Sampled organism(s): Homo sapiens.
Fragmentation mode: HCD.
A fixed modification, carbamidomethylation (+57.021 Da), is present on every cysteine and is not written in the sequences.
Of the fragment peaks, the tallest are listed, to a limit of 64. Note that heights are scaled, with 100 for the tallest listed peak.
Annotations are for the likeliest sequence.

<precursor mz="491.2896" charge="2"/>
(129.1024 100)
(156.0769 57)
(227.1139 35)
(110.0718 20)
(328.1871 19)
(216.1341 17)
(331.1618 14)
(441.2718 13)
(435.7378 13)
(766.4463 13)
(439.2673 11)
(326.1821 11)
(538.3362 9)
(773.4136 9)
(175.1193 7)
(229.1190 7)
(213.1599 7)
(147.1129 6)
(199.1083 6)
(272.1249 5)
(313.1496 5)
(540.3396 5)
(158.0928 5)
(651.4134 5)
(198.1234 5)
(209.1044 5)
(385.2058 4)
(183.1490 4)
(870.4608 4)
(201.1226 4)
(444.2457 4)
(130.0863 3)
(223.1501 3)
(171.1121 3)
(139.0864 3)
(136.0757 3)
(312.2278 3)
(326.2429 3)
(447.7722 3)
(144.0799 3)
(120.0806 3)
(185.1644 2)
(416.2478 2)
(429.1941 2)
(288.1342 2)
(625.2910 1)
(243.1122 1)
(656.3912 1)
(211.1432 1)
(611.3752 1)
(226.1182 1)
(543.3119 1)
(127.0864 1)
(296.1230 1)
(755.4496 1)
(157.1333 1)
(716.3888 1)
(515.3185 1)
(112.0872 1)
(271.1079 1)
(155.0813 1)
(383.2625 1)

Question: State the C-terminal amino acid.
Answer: Histidine, i.e. H.

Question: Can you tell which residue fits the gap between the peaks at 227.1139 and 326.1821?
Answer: That is a gap of 99.0682, so it matches valine (V) (residue mass 99.0684).

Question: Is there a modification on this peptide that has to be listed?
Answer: No, none.

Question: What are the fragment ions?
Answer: y1 (156.0769); y2 (227.1139); Imm-H (110.0718); int(DIV) (328.1871); b2 (216.1341); b3 (331.1618); int(DIVL) (441.2718); y7 (766.4463); y4 (439.2673); y3 (326.1821); y5 (538.3362); int(DI) (229.1190); int(IV) (213.1599); b2-NH3 (199.1083); b3-H2O (313.1496); y6 (651.4134); b2-H2O (198.1234); y2-H2O (209.1044); int(DI-CO) (201.1226); b4 (444.2457); int(VA) (171.1121); int(VLV) (312.2278); int(IVL) (326.2429); y8²⁺ (447.7722); int(IV-CO) (185.1644); a4 (416.2478); b6 (656.3912); b5 (543.3119); a5 (515.3185); int(VLVA) (383.2625)

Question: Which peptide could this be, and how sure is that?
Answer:
* SKDIVLVAH - secure

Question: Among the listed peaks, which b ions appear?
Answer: b2, b3, b4, b5 and b6.

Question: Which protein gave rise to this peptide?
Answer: Aldo-keto reductase family 1 member C4 (AKR1C4, P17516), residues 208 to 216.